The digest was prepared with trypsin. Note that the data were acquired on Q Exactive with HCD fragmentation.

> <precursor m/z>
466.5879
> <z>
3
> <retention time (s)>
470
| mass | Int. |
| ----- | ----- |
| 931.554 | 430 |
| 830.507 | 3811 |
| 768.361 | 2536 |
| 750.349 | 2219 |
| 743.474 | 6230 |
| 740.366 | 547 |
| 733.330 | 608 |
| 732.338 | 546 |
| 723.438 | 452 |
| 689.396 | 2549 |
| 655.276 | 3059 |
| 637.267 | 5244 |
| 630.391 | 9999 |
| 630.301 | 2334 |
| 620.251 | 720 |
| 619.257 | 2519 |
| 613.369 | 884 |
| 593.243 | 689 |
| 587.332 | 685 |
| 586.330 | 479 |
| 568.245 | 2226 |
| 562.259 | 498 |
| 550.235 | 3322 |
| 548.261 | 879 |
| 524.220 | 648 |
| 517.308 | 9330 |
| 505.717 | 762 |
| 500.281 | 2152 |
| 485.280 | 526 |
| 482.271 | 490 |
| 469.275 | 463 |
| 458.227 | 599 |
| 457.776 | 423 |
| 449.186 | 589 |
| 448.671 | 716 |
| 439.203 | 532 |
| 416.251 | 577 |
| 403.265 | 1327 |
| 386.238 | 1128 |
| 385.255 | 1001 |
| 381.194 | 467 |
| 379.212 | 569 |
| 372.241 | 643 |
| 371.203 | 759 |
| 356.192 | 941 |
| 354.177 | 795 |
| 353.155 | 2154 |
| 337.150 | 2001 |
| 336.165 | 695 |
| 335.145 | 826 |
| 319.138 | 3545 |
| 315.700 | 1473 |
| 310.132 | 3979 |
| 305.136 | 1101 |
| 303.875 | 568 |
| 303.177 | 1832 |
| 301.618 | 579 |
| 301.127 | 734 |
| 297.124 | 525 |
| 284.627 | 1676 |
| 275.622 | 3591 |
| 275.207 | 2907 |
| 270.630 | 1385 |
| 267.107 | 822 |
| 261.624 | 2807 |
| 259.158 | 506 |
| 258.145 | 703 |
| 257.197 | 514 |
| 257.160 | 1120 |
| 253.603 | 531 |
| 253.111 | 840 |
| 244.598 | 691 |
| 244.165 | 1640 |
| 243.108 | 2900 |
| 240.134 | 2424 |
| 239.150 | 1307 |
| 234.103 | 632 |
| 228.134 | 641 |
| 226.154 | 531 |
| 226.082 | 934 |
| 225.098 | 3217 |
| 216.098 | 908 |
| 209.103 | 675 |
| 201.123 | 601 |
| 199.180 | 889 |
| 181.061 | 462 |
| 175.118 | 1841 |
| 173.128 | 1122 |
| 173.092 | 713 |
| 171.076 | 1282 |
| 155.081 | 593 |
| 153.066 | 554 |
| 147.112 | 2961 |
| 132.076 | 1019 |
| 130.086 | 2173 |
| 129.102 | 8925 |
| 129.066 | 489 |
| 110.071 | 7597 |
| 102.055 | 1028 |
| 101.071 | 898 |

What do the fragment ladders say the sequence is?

A precursor at m/z 466.5879 with charge 3+ means a neutral mass of 1396.742 Da.

y series (read from the C-terminus; start 19.018, water plus a proton):
y1 147.112: +128.094 = K
y2 275.207: +128.095 = K
y3 403.265: +128.058 = Q
y4 517.308: +114.043 = N
y5 630.391: +113.083 = L/I
y6 743.474: +113.083 = L/I
y7 830.507: +87.033 = S
y8 931.554: +101.047 = T
How far from the last y ion to MH+? 466.20 = an unread stretch

b series (read from the N-terminus; start 1.007, a proton):
b2 225.098: +224.091 = a gap, perhaps H + S
b3 353.155: +128.057 = Q
b5 568.245: +215.090 = a gap, perhaps N + T, or Q + S
b6 655.276: +87.031 = S
b7 768.361: +113.085 = L/I

Joining the ladders at b 353.155 and y 931.554: 114.05 = N

Together the steps give [gap 224.091]QNTSLLNQKK, with each open stretch written as its mass. Leu and Ile weigh the same, so both are written L.

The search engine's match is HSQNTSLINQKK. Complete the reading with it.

HS weighs 224.091, for the gap of 224.091.
The peptide's calculated mass is 1396.742 Da.

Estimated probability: 99%
Assignments: 630.391 y5+ | 517.308 y4+ | 129.102 y1-H2O+ | 110.071 imm H | 743.474 y6+ | 637.267 b6-H2O+ | 830.507 y7+ | 275.622 b5-H2O++ | 319.138 b6-H2O++ | 550.235 b5-H2O+ | 225.098 b2+ | 655.276 b6+ | 147.112 y1+ | 275.207 y2+ | 243.108 int. QN | 768.361 b7+ | 568.245 b5+ | 750.349 b7-H2O+ | 130.086 y1-NH3+ | 353.155 b3+ | 500.281 y4-NH3+ | 284.627 b5++ | 315.700 y5++ | 403.265 y3+ | 386.238 y3-NH3+ | 173.128 int. SL-CO | 257.160 int. QK | 385.255 y3-H2O+ | 356.192 int. INQ | 216.098 int. SQ | 101.071 imm Q | 613.369 y5-NH3+ | 335.145 b3-H2O+ | 371.203 int. NQK | 587.332 y10++ | 372.241 y6++ | 228.134 int. IN | 234.103 b4++ | 201.123 int. SL | 449.186 b4-H2O+ | 740.366 a7+ | 257.197 y2-H2O+ | 259.158 y4++ | 469.275 int. LINQ | 931.554 y8+